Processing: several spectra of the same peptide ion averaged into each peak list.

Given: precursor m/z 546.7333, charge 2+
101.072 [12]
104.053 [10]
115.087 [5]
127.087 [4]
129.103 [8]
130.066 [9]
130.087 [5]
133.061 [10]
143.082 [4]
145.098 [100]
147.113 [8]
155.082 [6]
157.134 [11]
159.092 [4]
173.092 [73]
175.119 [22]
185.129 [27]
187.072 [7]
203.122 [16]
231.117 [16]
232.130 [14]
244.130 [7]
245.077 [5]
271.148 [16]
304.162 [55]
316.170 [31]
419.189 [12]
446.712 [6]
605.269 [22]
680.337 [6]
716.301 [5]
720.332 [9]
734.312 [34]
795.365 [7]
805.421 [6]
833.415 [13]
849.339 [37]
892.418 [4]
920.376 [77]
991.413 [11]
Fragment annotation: 115.09 int. AA-CO, 143.08 int. AA, 145.10 a2, 155.08 b2-H2O, 159.09 Imm-W, 173.09 b2, 175.12 y1, 187.07 int. AD, 244.13 b3, 245.08 int. DE, 304.16 y2, 419.19 y3, 605.27 y4, 716.30 y5-H2O, 734.31 y5, 849.34 y6, 920.38 y7, 991.41 y8
Peptide matches:
  TAADEWDER (0.99)
Modifications: none | Formula: C45H65N13O19 | Calculated monoisotopic mass: 1091.4520 Da | Cleavages seen: 8 of 8 | Residues whose order the peaks leave open: none

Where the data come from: The biological source of the sample is Escherichia coli. Fragmented by HCD.